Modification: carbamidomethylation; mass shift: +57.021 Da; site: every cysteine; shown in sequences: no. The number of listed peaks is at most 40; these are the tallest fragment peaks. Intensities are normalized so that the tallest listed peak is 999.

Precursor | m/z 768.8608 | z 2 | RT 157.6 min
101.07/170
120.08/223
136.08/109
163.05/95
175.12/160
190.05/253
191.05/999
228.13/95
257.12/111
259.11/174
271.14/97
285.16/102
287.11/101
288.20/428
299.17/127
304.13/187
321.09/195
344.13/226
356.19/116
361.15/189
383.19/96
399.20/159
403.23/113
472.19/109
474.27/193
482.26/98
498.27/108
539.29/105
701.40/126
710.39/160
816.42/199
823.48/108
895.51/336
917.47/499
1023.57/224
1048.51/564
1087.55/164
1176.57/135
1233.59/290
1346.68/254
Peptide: [+43.0058]-M[+15.9949]LGQMTDQVADLR
Probability: 99%
Other candidates: nothing close
Modifications: carbamylation on the N-terminus and oxidation on M1; Elemental formula: C61H105N19O23S2; Theoretical neutral mass: 1535.7072 Da; Measured neutral mass: 1535.707 Da; Stretches of unproven order: Q8-V9
Marked peaks: 101.07 immonium Q; 163.05 a1; 175.12 y1; 191.05 b1; 228.13 internal QV; 288.20 y2; 299.17 internal LGQ; 304.13 b2; 361.15 b3; 403.23 y3; 472.19 b4-NH3; 474.27 y4; 701.40 y6; 816.42 y7; 917.47 y8; 1048.51 y9; 1176.57 y10; 1233.59 y11; 1346.68 y12

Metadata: The sample originates from Homo sapiens. SILAC-labelled rho0 and 143B.TK- cells mixed; proteome analysed unfractionated or pH-fractionated; peptides fractionated and TiO2-enriched for phosphopeptides; ubiquitin remnant enrichment; shotgun LC-MS/MS on Q Exactive. Experimental condition: material: cells; strain: 143B.TK- and its rho0 derivative (mixed); method: SILAC labelling, Q Exactive; silac mix: rho0 cells versus parental 143B.TK- cells. The digesting enzyme was trypsin. Fragmentation used: HCD.